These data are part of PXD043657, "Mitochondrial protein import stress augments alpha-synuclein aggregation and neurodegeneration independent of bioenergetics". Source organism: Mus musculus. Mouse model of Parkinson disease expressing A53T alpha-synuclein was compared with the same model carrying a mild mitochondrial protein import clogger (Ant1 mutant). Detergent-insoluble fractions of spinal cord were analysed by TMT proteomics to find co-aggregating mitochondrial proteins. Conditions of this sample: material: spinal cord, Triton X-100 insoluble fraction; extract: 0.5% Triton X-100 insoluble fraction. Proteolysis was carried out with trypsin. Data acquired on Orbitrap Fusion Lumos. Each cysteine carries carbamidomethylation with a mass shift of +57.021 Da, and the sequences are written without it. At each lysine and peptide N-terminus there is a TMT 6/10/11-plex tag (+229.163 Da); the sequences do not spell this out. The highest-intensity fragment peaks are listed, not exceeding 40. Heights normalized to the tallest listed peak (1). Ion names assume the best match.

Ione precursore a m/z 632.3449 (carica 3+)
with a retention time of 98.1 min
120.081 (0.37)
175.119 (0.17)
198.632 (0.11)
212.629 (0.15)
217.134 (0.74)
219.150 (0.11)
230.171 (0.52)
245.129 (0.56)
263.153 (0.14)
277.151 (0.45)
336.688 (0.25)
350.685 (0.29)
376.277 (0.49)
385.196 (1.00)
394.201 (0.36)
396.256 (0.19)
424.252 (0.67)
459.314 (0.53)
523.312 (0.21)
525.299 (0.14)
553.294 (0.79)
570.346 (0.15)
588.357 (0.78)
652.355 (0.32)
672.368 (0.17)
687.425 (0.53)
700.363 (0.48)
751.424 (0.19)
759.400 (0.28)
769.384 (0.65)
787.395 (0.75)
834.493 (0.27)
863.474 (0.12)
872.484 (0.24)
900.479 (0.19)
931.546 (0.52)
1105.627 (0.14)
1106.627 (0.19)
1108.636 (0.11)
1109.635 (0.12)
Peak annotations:
- 376.28: y1 +K
- 523.31: y2 +M[Oxidation]
- 652.36: y3 +E
- 751.42: y4 +V
- 1108.64: y7 +IPF
- 424.25: b2 +GH
- 212.63: b2++
- 553.29: b3 +E
- 277.15: b3++
- 700.36: b4 +F
- 350.69: b4++
- 787.40: b5 +S
- 394.20: b5++
- 900.48: b6 +I
- 459.31: y2-CH4SO
- 588.36: y3-CH4SO
- 687.43: y4-CH4SO
- 834.49: y5-CH4SO
- 931.55: y6-CH4SO
- 769.38: b5-H2O
- 385.20: b5-H2O++
- 396.26: a2
- 525.30: a3
- 672.37: a4
- 759.40: a5
- 872.48: a6
- 217.13: internal PF-CO
- 245.13: internal PF
- 120.08: immonium F
- 230.17: tag ion
- 1109.64: y7 13C
Suggested sequence: GHEFSIPFVEM[Oxidation]K (99%)
Mods: oxidation on M11
Cleavages seen: 9 of 11
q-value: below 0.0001
Species: Mus musculus
Neutral mass: 1894.013 Da
Residues whose order the peaks leave open: G1-H2, P7-F8